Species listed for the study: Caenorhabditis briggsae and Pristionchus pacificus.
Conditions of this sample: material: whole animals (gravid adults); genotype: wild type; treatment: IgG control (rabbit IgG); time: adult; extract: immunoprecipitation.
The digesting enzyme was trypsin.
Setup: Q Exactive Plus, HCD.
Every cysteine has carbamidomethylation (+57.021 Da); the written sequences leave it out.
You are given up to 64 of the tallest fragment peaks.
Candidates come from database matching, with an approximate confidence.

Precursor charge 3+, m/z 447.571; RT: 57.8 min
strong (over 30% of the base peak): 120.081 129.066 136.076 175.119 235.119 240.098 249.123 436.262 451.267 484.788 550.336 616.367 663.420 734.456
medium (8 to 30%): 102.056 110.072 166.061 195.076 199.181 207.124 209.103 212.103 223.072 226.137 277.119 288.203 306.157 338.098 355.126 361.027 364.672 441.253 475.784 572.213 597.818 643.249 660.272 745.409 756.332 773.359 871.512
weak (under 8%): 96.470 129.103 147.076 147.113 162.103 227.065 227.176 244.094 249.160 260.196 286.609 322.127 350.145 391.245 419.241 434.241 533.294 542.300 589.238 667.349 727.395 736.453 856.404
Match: EQDPHALVYIR - 0.99
PTMs: none
Chemical formula: C60H93N17O18
Matched intensity: 60%
Bond coverage: 9 of 10
Neutral mass: 1339.691 Da
Explained peaks: y3 = 451.27 | y8^2 = 484.79 | y7^2 = 436.26 | b2-18 = 240.10 | internal PH = 235.12 | y6 = 734.46 | y4 = 550.34 | y5 = 663.42 | imm. Y = 136.08 | y1 = 175.12 | y2 = 288.20 | imm. H = 110.07 | a1 = 102.06 | b3-18 = 355.13 | y10-17^2 = 597.82 | internal HA = 209.10 | b7-18 = 773.36 | internal PH-28 = 207.12 | b6-18 = 660.27 | y3^2 = 226.14 | internal PHA = 306.16 | y7 = 871.51 | internal PHAL = 419.24 | internal QD = 244.09 | internal DPH = 350.15 | y9^2 = 542.30 | b5-18 = 589.24 | y3-17 = 434.24 | y9-18^2 = 533.29